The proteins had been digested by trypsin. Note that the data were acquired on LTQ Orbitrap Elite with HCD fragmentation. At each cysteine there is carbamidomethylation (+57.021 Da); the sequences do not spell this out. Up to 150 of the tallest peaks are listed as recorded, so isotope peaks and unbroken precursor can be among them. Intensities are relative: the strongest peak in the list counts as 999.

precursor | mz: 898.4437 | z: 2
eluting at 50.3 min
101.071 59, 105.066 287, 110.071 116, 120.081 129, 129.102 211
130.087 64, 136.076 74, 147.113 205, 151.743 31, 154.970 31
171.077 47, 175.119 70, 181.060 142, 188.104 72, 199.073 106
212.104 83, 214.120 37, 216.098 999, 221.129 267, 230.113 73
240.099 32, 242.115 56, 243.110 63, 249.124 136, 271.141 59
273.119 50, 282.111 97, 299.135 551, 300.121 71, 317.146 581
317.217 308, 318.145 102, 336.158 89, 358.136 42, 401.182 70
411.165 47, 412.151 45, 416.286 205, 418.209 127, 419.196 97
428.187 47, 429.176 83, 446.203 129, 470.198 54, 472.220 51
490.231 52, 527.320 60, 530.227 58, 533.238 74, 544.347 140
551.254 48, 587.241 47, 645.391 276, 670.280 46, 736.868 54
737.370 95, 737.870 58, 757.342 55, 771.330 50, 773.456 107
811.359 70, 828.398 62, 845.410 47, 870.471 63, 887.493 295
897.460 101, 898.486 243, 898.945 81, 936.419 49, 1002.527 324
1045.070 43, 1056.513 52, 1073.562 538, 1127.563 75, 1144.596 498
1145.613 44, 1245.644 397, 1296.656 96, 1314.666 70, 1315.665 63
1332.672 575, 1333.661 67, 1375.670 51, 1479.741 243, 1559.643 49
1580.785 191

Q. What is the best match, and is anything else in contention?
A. SQTFSTAADNQTQVGIK
Reliability: 0.99
Lower-ranked matches: none found

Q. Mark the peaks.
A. 101.071 is immonium Q | 120.081 is immonium F | 129.102 is y1-H2O | 130.087 is y1-NH3 | 147.113 is y1 | 188.104 is a2 | 199.073 is b2-NH3 | 212.104 is internal QT-H2O | 216.098 is b2 | 221.129 is internal TF-CO | 230.113 is internal QT | 243.110 is internal NQ | 249.124 is internal TF | 299.135 is b3-H2O | 300.121 is b3-NH3 | 317.146 is b3 | 317.217 is y3 | 318.145 is internal TFS-H2O | 336.158 is internal TFS | 358.136 is internal DNQ | 416.286 is y4 | 429.176 is internal ADNQ | 446.203 is b4-H2O | 527.320 is y5-NH3 | 533.238 is b5-H2O | 544.347 is y5 | 551.254 is b5 | 645.391 is y6 | 773.456 is y7 | 870.471 is y8-NH3 | 887.493 is y8 | 1002.527 is y9 | 1073.562 is y10 | 1127.563 is y11-NH3 | 1144.596 is y11 | 1245.644 is y12 | 1314.666 is y13-H2O | 1315.665 is y13-H2O 13C | 1332.672 is y13 | 1479.741 is y14 | 1580.785 is y15

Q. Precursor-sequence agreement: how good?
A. Theory gives m/z 898.4447; the error is then -1.1 ppm.

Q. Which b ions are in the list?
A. b2, b3 and b5.

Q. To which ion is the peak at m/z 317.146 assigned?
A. You are looking at b3 at m/z 317.146, which corresponds to the first 3 residues (SQT), charge 1+.